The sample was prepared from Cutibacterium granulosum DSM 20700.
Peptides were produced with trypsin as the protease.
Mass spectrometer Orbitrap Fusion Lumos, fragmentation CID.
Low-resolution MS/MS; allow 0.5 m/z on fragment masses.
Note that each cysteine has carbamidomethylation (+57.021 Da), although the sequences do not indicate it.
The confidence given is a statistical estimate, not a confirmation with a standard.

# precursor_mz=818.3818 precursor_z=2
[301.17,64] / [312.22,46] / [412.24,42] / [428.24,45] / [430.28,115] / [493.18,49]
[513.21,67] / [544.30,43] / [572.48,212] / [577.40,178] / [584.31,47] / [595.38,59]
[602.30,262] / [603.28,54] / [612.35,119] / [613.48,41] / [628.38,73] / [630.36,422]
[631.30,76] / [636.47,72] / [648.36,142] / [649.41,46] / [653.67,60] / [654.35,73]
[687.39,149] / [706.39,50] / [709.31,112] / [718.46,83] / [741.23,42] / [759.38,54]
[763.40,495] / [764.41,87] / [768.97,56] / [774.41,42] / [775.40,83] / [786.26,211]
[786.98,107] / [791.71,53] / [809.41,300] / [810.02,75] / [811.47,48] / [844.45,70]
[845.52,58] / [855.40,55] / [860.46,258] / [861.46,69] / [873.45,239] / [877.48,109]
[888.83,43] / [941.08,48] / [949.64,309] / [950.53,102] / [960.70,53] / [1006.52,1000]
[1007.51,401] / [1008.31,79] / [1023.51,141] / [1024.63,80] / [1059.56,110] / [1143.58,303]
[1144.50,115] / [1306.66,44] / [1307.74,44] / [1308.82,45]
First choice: VTEYHGWGEFTGPR (prob. 99%)
Modifications: none | Explained intensity: 67% | Measured neutral mass: 1634.749 Da | Order not shown by the fragments: G12-R14
Fragment matches: 412.24 y4-H2O, 430.28 y4, 493.18 b4, 572.48 y10++, 577.40 y5, 602.30 a5, 612.35 b5-H2O, 613.48 b5-H2O 13C, 630.36 b5, 631.30 b5 13C, 687.39 b6, 706.39 y6, 718.46 y12++, 763.40 y7, 764.41 y7 13C, 768.97 y13++, 809.41 prec-H2O++, 855.40 b7-H2O, 873.45 b7, 949.64 y8, 950.53 y8 13C, 1006.52 y9, 1007.51 y9 13C, 1059.56 b9, 1143.58 y10, 1144.50 y10 13C, 1306.66 y11, 1307.74 b11, 1308.82 b11 13C